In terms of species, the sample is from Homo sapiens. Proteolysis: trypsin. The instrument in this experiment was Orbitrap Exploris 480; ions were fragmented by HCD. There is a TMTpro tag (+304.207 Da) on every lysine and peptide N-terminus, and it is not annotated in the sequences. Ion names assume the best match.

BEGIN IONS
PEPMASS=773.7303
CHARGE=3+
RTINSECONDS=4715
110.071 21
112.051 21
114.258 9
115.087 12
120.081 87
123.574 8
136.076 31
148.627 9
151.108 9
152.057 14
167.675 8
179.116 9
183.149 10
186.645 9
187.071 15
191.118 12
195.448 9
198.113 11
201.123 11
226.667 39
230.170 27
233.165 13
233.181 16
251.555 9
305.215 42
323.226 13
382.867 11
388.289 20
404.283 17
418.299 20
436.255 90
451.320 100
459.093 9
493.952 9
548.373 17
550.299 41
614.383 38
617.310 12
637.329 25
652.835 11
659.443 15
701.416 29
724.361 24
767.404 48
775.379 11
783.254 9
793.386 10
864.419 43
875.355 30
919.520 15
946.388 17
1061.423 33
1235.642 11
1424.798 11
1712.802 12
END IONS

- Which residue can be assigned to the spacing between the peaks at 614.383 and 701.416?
  The match is serine (S): gap 87.033, residue mass 87.032.

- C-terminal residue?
  Lysine, symbol K.

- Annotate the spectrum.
  451.320 -> y1 +K, 614.383 -> y2 +Y, 701.416 -> y3 +S, 919.520 -> y5 +FA, 436.255 -> b1 +M, 550.299 -> b2 +N, 637.329 -> b3 +S, 724.361 -> b4 +S, 875.355 -> b5 +C(triox), 946.388 -> b6 +A, 1061.423 -> b7 +D, 187.071 -> internal AD, 120.081 -> F immonium, 136.076 -> Y immonium, 305.215 -> whole tag

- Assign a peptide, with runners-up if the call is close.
  MNSSC(triox)ADILLFASYK, 90%

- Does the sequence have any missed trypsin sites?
  No missed cleavages.